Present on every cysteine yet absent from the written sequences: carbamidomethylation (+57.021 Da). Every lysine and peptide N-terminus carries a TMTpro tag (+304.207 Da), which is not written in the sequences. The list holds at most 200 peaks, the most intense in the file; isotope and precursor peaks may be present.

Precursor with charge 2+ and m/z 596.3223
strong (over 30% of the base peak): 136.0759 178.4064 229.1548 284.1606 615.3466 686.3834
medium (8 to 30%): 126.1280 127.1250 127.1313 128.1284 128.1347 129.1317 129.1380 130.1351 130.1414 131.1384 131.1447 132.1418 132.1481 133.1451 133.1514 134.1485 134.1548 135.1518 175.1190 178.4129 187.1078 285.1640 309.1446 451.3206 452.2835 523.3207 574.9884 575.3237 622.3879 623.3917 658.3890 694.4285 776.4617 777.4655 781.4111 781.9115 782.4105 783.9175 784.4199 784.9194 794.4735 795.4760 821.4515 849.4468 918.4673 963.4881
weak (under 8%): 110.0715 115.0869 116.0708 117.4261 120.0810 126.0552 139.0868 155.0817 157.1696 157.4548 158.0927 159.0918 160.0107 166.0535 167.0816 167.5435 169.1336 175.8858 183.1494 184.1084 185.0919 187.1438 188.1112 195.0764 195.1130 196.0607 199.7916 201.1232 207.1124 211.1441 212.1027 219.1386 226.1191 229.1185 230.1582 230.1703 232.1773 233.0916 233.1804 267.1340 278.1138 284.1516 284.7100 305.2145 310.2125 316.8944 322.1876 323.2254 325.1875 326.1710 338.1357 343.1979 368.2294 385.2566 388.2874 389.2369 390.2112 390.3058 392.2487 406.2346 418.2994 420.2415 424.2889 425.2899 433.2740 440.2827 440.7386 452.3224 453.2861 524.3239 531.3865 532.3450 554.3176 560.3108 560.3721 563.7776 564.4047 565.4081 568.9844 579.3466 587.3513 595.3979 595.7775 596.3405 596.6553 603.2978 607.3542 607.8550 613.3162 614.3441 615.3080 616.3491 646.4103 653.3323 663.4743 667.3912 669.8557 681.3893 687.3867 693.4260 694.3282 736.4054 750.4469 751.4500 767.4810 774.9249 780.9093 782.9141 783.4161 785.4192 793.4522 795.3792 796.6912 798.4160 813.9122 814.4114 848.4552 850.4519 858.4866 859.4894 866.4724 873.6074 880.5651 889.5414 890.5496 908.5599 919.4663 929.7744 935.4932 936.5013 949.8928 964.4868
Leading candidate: FYAYNPL (highly likely, 85%); else other (less likely, 15%)
PTMs: only the fixed ones
Monoisotopic mass: 1190.6297 Da
Bond coverage: 5 of 6
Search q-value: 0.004
Fragment matches: 229.1548 = y2; 343.1979 = y3; 452.2835 = b1; 615.3466 = b2; 686.3834 = b3; 849.4468 = b4; 963.4881 = b5; 211.1441 = y2-H2O; 325.1875 = y3-H2O; 326.1710 = y3-NH3; 424.2889 = a1; 587.3513 = a2; 658.3890 = a3; 821.4515 = a4; 935.4932 = a5; 120.0810 = imm(F); 136.0759 = imm(Y); 305.2145 = tag ion; 126.1280 = tag reporter; 127.1250 = tag reporter; 127.1313 = tag reporter; 128.1284 = tag reporter; 128.1347 = tag reporter; 129.1317 = tag reporter; 129.1380 = tag reporter; 130.1351 = tag reporter; 130.1414 = tag reporter; 131.1384 = tag reporter; 131.1447 = tag reporter; 132.1418 = tag reporter; 132.1481 = tag reporter; 133.1451 = tag reporter; 133.1514 = tag reporter; 134.1485 = tag reporter; 134.1548 = tag reporter; 135.1518 = tag reporter; 230.1582 = y2 13C; 425.2899 = a1 13C; 453.2861 = b1 13C; 616.3491 = b2 13C; 687.3867 = b3 13C; 850.4519 = b4 13C; 936.5013 = a5 13C; 964.4868 = b5 13C

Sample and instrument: Sample source (organism): Homo sapiens. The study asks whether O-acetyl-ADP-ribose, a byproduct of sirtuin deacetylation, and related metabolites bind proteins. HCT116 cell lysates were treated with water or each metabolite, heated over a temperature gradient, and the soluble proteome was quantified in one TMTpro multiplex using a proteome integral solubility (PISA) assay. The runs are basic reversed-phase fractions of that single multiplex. Sample details: strain: HCT116; material: cell lysate; extract: soluble fraction after 48-58 °C heat gradient; multiplexed treatments: water control, O-acetyl-ADP-ribose, ADP-ribose, nicotinamide, NAD, AMP (1 mM each). Enzyme: trypsin. The instrument in this experiment was Orbitrap Fusion Lumos; ions were fragmented by HCD.